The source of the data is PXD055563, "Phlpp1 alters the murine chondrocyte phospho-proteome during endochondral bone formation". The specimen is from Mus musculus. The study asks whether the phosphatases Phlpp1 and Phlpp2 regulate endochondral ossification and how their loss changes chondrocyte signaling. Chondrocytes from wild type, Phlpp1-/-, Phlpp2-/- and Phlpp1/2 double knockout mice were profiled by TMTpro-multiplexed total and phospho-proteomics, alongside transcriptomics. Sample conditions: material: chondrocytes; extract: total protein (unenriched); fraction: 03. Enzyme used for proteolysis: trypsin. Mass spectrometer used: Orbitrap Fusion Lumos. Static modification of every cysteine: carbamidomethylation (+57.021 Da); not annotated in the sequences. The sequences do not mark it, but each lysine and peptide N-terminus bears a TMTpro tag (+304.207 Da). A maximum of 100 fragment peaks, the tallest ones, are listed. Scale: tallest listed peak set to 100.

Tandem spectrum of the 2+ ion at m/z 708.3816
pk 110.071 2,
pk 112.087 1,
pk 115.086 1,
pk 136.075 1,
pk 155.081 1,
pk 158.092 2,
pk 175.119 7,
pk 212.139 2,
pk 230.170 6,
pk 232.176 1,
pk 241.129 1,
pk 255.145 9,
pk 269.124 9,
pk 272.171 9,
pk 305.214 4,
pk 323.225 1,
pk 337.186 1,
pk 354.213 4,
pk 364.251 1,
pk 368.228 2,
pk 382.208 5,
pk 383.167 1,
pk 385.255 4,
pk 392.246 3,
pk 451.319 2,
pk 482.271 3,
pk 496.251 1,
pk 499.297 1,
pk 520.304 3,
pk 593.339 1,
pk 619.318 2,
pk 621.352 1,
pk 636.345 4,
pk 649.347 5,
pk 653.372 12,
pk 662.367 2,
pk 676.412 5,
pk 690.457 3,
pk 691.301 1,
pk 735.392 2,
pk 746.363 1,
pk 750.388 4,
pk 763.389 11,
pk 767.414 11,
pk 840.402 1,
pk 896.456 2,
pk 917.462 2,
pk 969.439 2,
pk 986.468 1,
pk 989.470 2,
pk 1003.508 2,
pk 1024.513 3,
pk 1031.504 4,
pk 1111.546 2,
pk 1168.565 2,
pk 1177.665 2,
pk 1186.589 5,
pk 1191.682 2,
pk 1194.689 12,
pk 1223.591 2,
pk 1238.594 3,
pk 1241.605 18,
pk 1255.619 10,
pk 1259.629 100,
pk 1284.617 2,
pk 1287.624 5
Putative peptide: SQENPGNLPR
Certainty: very strong
Molecular formula: C53[13C]7H99N17[15N]2O20
Bonds covered: 8 of 9
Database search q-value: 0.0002
Source protein: Protein FAM234A (Fam234a, Q8C0Z1)
Protein positions: 21-30
Peak assignments:
mz,ion
175.119,y1+
272.171,y2+
385.255,y3+
499.297,y4+
653.372,y6+
767.414,y7+
896.456,y8+
1024.513,y9+
392.246,b1+
520.304,b2+
649.347,b3+
763.389,b4+
917.462,b6+
1031.504,b7+
158.092,y1-NH3+
255.145,y2-NH3+
368.228,y3-NH3+
482.271,y4-NH3+
636.345,y6-NH3+
750.388,y7-NH3+
746.363,b4-NH3+
364.251,a1+
621.352,a3+
735.392,a4+
1003.508,a7+
269.124,int. NPG
382.208,int. PGNL
383.167,int. NPGN
112.087,imm. R-NH3
305.214,intact tag